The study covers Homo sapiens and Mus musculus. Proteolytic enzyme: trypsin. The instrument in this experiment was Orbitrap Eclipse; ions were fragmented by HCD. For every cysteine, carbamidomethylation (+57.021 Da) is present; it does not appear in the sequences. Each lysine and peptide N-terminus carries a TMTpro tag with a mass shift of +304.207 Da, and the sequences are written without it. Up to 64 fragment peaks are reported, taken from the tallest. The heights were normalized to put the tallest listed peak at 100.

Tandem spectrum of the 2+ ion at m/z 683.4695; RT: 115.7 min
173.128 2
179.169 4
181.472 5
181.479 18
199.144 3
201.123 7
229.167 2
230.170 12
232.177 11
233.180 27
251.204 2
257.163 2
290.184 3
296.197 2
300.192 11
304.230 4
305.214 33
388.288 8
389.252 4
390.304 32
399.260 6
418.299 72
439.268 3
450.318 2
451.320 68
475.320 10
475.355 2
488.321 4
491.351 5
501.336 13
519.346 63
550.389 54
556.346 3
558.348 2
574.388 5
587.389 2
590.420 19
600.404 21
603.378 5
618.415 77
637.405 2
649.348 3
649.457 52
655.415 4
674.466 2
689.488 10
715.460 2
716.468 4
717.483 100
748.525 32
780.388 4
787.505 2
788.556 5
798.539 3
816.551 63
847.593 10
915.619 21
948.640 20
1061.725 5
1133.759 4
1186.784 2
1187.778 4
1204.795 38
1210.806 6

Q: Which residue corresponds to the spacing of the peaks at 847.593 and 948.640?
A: Subtraction gives 101.047, which matches the residue mass of threonine (T) (101.048).

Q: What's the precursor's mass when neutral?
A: The expression (m/z − 1.00728) × 2 evaluates to 1364.924 Da.

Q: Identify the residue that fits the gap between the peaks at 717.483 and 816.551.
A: The spacing comes out at 99.068. That corresponds to valine (V), residue mass 99.068.

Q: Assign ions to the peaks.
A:
173.13,internal-TV-28
199.14,internal-VV
201.12,internal-TV
300.19,internal-TVV
305.21,cleaved tag
390.30,a1
399.26,internal-TVVV
418.30,b1
451.32,y1
491.35,a2
501.34,b2-18
519.35,b2
550.39,y2
590.42,a3
600.40,b3-18
618.42,b3
649.46,y3
674.47,precursor-18(2+)
689.49,a4
717.48,b4
748.53,y4
788.56,a5
798.54,b5-18
816.55,b5
847.59,y5
915.62,b6
948.64,y6

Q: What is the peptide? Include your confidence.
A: LTVVVVK
How sure: 0.99

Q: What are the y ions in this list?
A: y1, y2, y3, y4, y5 and y6.